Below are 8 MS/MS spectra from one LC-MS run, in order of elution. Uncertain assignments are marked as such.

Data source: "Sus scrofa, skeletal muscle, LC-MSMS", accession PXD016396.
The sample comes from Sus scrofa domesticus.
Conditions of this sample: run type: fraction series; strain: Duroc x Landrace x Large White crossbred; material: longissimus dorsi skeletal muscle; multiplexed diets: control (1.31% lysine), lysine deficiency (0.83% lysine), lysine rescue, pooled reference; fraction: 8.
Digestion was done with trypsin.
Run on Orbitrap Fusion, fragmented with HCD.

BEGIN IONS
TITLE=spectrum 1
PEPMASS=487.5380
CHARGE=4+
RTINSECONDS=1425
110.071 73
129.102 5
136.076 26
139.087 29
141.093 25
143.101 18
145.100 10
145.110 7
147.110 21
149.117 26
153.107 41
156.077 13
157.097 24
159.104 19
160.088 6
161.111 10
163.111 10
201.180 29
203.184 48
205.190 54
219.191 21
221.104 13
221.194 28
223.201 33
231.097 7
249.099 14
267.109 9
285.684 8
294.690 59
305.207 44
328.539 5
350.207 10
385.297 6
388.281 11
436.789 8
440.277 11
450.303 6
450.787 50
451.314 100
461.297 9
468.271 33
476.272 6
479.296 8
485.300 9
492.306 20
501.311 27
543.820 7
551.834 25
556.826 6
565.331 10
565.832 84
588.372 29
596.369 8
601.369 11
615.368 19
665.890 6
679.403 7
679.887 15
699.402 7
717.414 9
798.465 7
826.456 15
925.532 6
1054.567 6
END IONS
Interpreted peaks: y1 at 451.314, y2 at 588.372, y2(2+) at 294.690, y3 at 717.414, b1 at 468.271, b2(2+) at 450.787, b3(2+) at 501.311, b4(2+) at 565.832, b5(2+) at 615.368, b6(2+) at 679.887, y3-H2O at 699.402, y3-H2O(2+) at 350.207, y4-H2O at 798.465, b3-H2O(2+) at 492.306, b4-H2O(2+) at 556.826, a1 at 440.277, internal-TE at 231.097, internal-EH at 267.109, immonium H at 110.071, immonium Y at 136.076
Candidate peptides:
- (itraq8)-YK(itraq8)TEVEHK(itraq8) via the M+1 peak (0.99)
Explained intensity: 45% | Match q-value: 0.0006 | Protein: Titin (A0A480SN35) | Observed mass: 1946.123 Da (M+1 peak)

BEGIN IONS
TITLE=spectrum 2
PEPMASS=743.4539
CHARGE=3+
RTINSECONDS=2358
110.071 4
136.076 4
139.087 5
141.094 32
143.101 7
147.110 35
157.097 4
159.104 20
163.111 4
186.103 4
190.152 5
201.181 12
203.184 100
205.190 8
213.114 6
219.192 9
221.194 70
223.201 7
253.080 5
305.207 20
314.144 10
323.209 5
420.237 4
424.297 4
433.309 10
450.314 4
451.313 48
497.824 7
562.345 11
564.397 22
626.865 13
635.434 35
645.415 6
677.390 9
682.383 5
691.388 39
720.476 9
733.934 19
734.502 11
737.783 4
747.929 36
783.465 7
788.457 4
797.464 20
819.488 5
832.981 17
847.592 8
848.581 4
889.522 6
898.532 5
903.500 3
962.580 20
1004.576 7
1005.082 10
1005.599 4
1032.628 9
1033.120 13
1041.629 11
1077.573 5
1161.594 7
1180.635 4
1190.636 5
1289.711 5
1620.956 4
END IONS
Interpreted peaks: y1 at 451.313, y2 at 564.397, y3 at 635.434, y4 at 734.502, y5 at 847.592, y5(2+) at 424.297, y9(2+) at 682.383, y10(2+) at 898.532, b1 at 433.309, b3(2+) at 497.824, b4(2+) at 562.345, b5(2+) at 626.865, b6(2+) at 691.388, b7(2+) at 747.929, b8(2+) at 797.464, b9(2+) at 832.981, b10(2+) at 889.522, b2-NH3 at 848.581, b8-H2O(2+) at 788.457, p-NH3(3+) at 737.783
Candidate peptides:
- (itraq8)-KK(itraq8)EEEELVALK(itraq8) (0.90)
- K(itraq8)K(itraq8)EEEELVALK(itraq8) (0.05)
Too few site-determining ions to place the modification firmly.
Explained intensity: 36% | Observed mass: 2227.340 Da

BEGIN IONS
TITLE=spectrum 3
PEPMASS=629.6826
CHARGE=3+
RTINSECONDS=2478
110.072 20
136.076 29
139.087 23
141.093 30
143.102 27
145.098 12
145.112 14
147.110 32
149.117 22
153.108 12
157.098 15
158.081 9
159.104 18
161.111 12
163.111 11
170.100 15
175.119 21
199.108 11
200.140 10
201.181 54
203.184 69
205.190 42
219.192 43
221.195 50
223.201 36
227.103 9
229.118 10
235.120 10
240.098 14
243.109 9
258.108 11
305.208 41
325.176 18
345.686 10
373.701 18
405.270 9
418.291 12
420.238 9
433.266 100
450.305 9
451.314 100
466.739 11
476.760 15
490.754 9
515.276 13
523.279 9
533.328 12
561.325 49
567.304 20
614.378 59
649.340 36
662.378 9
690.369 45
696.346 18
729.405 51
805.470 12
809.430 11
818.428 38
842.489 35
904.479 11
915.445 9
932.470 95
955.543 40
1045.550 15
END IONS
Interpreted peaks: y1 at 451.314, y2 at 614.378, y3 at 729.405, y4 at 842.489, b1 at 433.266, b2 at 561.325, b3 at 690.369, b4 at 818.428, b5 at 932.470, b6 at 1045.550, b5-NH3 at 915.445, a1 at 405.270, a2 at 533.328, a3 at 662.378, a5 at 904.479, immonium Y at 136.076
Candidate peptides:
- (itraq8)-QQEQNIIN(deam)YK(itraq8) (0.90)
Explained intensity: 40% | Observed mass: 1886.026 Da

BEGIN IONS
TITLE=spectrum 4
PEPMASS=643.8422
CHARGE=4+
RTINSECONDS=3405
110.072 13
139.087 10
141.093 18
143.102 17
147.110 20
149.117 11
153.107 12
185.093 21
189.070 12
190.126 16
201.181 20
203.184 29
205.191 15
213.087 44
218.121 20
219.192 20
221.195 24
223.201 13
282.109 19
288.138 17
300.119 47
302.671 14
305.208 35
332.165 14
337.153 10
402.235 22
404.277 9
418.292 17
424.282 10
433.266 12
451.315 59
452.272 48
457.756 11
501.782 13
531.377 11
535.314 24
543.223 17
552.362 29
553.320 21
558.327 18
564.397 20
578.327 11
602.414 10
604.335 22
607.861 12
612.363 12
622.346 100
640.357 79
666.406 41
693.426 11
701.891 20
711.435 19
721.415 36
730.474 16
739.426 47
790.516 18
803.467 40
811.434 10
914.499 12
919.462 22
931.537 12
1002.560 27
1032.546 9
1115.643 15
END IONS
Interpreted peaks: y1 at 451.315, y2 at 552.362, y3 at 666.406, y4 at 803.467, y4(2+) at 402.235, y5 at 931.537, y6 at 1002.560, y6(2+) at 501.782, y7 at 1115.643, y7(2+) at 558.327, y8(2+) at 607.861, y10(2+) at 701.891, b2 at 553.320, b3 at 640.357, b4 at 739.426, y5-NH3 at 914.499, y5-NH3(2+) at 457.756, b2-H2O at 535.314, b3-H2O at 622.346, b4-H2O at 721.415, a1 at 424.282, a3 at 612.363, a4 at 711.435, internal-PD-CO at 185.093, internal-MG at 189.070, internal-PD at 213.087, internal-PDS-H2O at 282.109, internal-GMV at 288.138, internal-PDS at 300.119, immonium H at 110.072
Candidate peptides:
- (itraq8)-FTSVPDSMGMVLAQHNTK(itraq8) via the M+1 peak (0.99)
Explained intensity: 59% | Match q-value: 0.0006 | Observed mass: 2571.340 Da (M+1 peak)

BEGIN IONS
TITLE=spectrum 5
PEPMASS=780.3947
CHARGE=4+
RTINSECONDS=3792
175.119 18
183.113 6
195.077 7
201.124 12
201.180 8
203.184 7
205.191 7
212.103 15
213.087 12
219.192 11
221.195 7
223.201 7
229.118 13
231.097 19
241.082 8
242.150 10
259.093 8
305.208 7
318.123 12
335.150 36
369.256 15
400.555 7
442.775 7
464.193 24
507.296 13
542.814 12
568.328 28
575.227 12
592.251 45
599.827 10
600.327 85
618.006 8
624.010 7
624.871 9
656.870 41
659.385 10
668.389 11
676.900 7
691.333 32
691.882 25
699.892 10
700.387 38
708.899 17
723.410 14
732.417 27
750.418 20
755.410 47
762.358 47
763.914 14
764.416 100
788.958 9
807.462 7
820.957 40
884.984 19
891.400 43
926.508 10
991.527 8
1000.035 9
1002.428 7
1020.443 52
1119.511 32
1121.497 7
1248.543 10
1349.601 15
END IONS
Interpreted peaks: y1 at 175.119, y2 at 335.150, y3 at 464.193, y4 at 592.251, y5 at 691.333, y6 at 762.358, y7 at 891.400, y8 at 1020.443, y9 at 1119.511, y10 at 1248.543, y11 at 1349.601, b1(2+) at 369.256, b2(2+) at 442.775, b3(2+) at 507.296, b4(2+) at 542.814, b5(2+) at 600.327, b6(2+) at 656.870, b7(2+) at 700.387, b8(2+) at 764.416, b9(2+) at 820.957, b10(2+) at 884.984, b12(2+) at 1000.035, y2-NH3 at 318.123, y4-NH3 at 575.227, y8-H2O at 1002.428, b7-NH3(2+) at 691.882, b8-H2O(2+) at 755.410, b11-H2O(2+) at 926.508, b12-NH3(2+) at 991.527, internal-LS-H2O at 183.113, internal-LS at 201.124, internal-TE-H2O at 213.087, internal-DL at 229.118, internal-TE at 231.097, internal-EE-H2O at 241.082, internal-QL at 242.150, internal-EE at 259.093
Candidate peptides:
- (itraq8)-K(itraq8)M(ox)EADLSQLQTEVEEAVQEC(cam)R via the M+1 peak (0.99)
Explained intensity: 76% | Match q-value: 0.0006 | Observed mass: 3117.550 Da (M+1 peak)

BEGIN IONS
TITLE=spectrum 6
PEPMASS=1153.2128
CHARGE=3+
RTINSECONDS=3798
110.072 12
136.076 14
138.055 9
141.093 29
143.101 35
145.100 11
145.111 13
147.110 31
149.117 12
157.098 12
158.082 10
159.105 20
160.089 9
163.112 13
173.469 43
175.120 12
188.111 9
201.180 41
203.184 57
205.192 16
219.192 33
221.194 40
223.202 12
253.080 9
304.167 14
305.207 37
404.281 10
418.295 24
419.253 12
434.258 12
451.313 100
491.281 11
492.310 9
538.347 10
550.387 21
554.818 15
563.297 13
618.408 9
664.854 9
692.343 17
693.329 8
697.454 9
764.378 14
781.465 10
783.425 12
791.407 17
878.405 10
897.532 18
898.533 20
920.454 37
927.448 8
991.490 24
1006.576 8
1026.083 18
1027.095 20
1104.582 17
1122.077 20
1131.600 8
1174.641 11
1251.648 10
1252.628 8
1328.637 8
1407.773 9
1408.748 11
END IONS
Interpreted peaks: y1 at 451.313, y2 at 550.387, y3 at 697.454, y5 at 897.532, y7 at 1174.641, b1 at 434.258, b2 at 563.297, b3 at 692.343, b4 at 791.407, b5 at 920.454, b6 at 991.490, b7 at 1104.582, immonium Y at 136.076, y5 M+1 at 898.533
Candidate peptides:
- (itraq8)-EEEVEALM(ox)AGQEDSNGC(cam)INYEAFVK(itraq8) via the M+1 peak (0.55)
- (itraq8)-EEEVEALM(ox)AGQEDSN(deam)GC(cam)INYEAFVK(itraq8) (0.40)
Either deamidation, or the instrument picked a heavier isotope.
Observed mass: 3456.617 Da (M+1 peak)

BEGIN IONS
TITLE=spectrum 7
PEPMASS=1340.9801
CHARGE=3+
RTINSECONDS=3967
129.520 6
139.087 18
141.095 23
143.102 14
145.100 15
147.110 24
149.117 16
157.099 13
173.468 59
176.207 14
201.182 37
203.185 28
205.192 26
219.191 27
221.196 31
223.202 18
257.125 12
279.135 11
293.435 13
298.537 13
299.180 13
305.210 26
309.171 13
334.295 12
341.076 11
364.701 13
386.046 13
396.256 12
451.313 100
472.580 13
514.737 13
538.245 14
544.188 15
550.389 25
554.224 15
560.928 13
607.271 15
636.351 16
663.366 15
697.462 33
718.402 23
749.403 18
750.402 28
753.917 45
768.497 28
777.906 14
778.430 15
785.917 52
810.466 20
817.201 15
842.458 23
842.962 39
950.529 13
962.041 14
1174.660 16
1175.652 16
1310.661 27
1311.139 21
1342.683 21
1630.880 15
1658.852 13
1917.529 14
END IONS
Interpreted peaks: y1 at 451.313, y2 at 550.389, y3 at 697.462, y4 at 768.497, y7 at 1174.660, b5(2+) at 636.351, b7(2+) at 750.402, b8(2+) at 785.917, b9(2+) at 842.458, internal-AGQ at 257.125, b9(2+) M+1 at 842.962
Candidate peptides:
- (itraq8)-M(ox)K(itraq8)EEEVEALMAGQEDSN(deam)GC(cam)INYEAFVK(itraq8) (0.70)
- (itraq8)-M(ox)K(itraq8)EEEVEALMAGQEDSNGC(cam)INYEAFVK(itraq8) via the M+1 peak (0.10)
Either deamidation, or the instrument picked a heavier isotope.
Observed mass: 4019.918 Da

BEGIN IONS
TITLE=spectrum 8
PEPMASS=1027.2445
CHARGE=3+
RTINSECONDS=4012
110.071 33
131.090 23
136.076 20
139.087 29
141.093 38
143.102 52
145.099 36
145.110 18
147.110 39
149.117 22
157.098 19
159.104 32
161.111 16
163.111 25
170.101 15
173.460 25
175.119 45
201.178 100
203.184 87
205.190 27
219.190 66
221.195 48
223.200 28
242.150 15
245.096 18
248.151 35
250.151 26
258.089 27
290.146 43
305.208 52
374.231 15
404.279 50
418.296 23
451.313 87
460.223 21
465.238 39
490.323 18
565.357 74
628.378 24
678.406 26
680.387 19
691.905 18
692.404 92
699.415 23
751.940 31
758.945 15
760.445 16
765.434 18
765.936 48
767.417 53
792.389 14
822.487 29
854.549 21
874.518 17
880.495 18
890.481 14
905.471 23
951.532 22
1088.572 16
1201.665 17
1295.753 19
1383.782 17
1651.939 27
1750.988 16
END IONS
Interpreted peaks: y1 at 451.313, y2 at 565.357, y3 at 680.387, y4 at 767.417, y5 at 880.495, y6 at 951.532, b3(2+) at 490.323, b5(2+) at 628.378, b6 at 1383.782, b6(2+) at 692.404, b7(2+) at 765.936, b8(2+) at 822.487, cleaved tag at 305.208
Candidate peptides:
- (itraq8)-K(itraq8)IEFEQFLPM(ox)LQAISN(deam)NK(itraq8) (0.80)
- (itraq8)-K(itraq8)IEFEQFLP(ox)MLQAISN(deam)NK(itraq8) (0.15)
Too few site-determining ions to place the modification firmly.
Observed mass: 3078.712 Da